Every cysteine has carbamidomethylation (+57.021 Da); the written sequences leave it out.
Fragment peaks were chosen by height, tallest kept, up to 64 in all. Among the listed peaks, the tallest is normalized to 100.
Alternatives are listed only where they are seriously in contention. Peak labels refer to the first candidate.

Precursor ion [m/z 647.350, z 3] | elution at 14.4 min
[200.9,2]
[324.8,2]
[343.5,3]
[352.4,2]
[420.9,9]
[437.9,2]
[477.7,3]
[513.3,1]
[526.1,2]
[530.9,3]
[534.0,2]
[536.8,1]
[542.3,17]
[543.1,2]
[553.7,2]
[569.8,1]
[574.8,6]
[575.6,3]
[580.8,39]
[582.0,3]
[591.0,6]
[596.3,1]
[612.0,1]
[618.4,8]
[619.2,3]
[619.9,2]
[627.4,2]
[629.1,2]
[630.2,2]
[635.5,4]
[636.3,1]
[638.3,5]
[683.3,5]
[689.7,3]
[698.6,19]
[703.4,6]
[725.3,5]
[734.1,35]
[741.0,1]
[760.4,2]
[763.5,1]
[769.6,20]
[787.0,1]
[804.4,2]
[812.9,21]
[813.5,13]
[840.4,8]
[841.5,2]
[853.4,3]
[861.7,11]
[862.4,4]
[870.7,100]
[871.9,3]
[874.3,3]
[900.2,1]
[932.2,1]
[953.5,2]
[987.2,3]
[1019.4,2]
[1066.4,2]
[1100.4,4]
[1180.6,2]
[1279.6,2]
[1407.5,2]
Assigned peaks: 703.4: y6, 840.4: y7 +H, 420.9: y7 2+, 1180.6: y10 +NLI, 591.0: y10 2+, 698.6: y12 2+ +SK, 734.1: y13 2+ +A, 769.6: y14 2+ +A, 812.9: y15 2+ +S, 870.7: y16 2+ +D, 580.8: y16 3+, 618.4: y17 3+ +I, 874.3: b9, 987.2: b10 +L, 1100.4: b11 +I, 683.3: b13 2+ +HQ, 861.7: y16-H2O 2+, 841.5: y7 isotope
Leading candidate: SIDSAASKNLIHQNKASR
Est. probability: 99%
Chemical formula: C80H138N28O28; Theoretical neutral mass: 1939.0235 Da; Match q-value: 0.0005; Protein: Small ribosomal subunit protein bS20 (rpsT, A0A2T5IRE7); Residues: 56-73; Precursor neutral mass: 1939.028 Da; Order not fixed by the main ion series: S7-K8, N14-R18

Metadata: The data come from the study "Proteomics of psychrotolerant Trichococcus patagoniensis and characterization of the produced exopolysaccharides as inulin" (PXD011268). The biological source of the sample is Trichococcus patagoniensis. Conditions of this sample: strain: DSM 18806T; material: cells; treatment: growth at 30 °C; extract: French press lysate, in-gel tryptic digest; fraction: gel slice d. The protease here was trypsin. Setup: LTQ Orbitrap, CID. Fragment tolerance: 0.5 m/z.